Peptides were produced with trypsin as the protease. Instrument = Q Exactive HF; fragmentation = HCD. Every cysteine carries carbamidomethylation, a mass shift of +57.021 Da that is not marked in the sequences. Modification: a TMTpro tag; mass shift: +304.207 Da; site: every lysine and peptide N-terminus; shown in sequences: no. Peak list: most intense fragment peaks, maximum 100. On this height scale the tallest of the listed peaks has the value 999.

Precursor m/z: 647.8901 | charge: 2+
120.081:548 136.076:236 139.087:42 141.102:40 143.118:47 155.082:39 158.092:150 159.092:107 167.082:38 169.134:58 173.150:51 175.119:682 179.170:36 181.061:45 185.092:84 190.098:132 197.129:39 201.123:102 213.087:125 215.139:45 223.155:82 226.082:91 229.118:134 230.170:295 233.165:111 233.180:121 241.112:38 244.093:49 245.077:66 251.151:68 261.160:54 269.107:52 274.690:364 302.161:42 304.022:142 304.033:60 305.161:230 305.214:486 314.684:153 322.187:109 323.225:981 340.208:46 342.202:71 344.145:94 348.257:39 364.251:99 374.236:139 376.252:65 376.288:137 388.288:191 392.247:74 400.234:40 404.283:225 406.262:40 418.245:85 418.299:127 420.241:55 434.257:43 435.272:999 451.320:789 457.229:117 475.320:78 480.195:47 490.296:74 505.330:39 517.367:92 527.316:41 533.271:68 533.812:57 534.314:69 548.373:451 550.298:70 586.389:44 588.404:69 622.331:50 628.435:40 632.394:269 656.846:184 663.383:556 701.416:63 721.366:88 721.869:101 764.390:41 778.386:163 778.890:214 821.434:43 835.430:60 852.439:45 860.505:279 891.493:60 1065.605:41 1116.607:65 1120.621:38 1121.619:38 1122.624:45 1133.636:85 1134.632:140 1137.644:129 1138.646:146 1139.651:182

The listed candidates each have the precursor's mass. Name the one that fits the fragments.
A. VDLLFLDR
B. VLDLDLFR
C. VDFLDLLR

Answer: B
Matches (b and y ions) = 6 for A, 10 for B and 3 for C.

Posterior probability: 99%
Peak labels: 120.081 -> imm F | 158.092 -> y(1)-NH3 | 175.119 -> y(1) | 305.161 -> y(2)-NH3 | 305.214 -> whole tag | 322.187 -> y(2) | 342.202 -> LDL internal | 344.145 -> DLD internal | 376.288 -> a(1) | 404.283 -> b(1) | 418.245 -> y(3)-NH3 | 435.272 -> y(3) | 457.229 -> LDLD internal | 517.367 -> b(2) | 533.271 -> y(4)-NH3 | 550.298 -> y(4) | 632.394 -> b(3) | 663.383 -> y(5) | 860.505 -> b(5) | 891.493 -> y(7)